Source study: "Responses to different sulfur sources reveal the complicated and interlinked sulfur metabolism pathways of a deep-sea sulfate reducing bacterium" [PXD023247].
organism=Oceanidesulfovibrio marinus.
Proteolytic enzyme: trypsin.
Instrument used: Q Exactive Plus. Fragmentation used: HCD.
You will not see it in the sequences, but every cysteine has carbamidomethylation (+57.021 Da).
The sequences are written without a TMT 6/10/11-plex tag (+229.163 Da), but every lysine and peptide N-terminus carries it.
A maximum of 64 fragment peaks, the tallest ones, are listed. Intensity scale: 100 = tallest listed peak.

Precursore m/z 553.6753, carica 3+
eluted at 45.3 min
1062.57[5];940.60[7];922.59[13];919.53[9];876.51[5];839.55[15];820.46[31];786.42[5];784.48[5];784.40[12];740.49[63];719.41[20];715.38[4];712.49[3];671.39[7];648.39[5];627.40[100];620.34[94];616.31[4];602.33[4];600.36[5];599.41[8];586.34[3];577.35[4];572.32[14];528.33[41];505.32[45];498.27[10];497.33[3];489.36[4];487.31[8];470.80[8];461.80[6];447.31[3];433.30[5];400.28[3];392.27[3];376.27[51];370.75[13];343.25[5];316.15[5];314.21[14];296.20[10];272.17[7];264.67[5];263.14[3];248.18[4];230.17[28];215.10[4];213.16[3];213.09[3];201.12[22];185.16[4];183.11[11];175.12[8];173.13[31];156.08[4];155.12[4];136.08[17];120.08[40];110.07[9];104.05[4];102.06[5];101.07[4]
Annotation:
376.27	y(1)
505.32	y(2)
620.34	y(3)
719.41	y(4)
820.46	y(5)
919.53	y(6)
343.25	b(1)
400.28	b(2)
528.33	b(3)
627.40	b(4)
740.49	b(5)
839.55	b(6)
940.60	b(7)
487.31	y(2)-H2O
602.33	y(3)-H2O
922.59	b(7)-H2O
599.41	a(4)
712.49	a(5)
173.13	internal-VT-CO
183.11	internal-VT-H2O
185.16	internal-VL-CO
201.12	internal-VT
213.16	internal-VL
215.10	internal-VD
296.20	internal-LVT-H2O
314.21	internal-LVT
316.15	internal-TVD
101.07	immonium Q
102.06	immonium E
230.17	whole tag
Top candidate: IGQVLVTVDEK [near certain, 99%]
Mods: only the fixed ones | Formula: C69[13C]8H133N15[15N]2O22 | Precursor error: +1.2 ppm | Matched intensity: 73% | Bond coverage: 10 of 10 | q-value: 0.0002 | Source protein: Nickel ABC transporter, nickel/metallophore periplasmic binding protein (nikA, A0ABX6NJP1) | Residues: 478-488 | Species: Oceanidesulfovibrio marinus